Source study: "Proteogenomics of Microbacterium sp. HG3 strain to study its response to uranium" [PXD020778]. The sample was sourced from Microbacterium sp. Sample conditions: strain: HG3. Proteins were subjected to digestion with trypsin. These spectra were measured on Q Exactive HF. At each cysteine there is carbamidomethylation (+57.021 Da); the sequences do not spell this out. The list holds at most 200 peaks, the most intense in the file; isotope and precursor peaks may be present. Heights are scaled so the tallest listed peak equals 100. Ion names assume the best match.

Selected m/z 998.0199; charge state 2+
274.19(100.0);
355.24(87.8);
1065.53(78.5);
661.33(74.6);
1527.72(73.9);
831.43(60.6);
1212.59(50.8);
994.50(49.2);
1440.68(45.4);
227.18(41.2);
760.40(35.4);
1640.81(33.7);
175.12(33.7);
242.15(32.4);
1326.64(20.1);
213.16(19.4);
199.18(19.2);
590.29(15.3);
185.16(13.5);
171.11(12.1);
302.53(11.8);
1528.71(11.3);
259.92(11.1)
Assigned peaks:
mz,ion
175.12,y1 +R
274.19,y2 +V
590.29,y5 +SND
661.33,y6 +A
760.40,y7 +V
831.43,y8 +A
994.50,y9 +Y
1065.53,y10 +A
1212.59,y11 +F
1326.64,y12 +N
1440.68,y13 +N
1527.72,y14 +S
1640.81,y15 +L
227.18,b2 +IL
355.24,b3 +Q
199.18,a2
171.11,internal-AV
242.15,internal-LQ
1528.71,y14 M+1
ID: ILQLSNNFAYAVASNDVR 0.99
PTMs: none | Formula: C88H139N25O28 | Calculated mass: 1994.0221 Da | Bond coverage: 14 of 17 | Observed mass: 1994.025 Da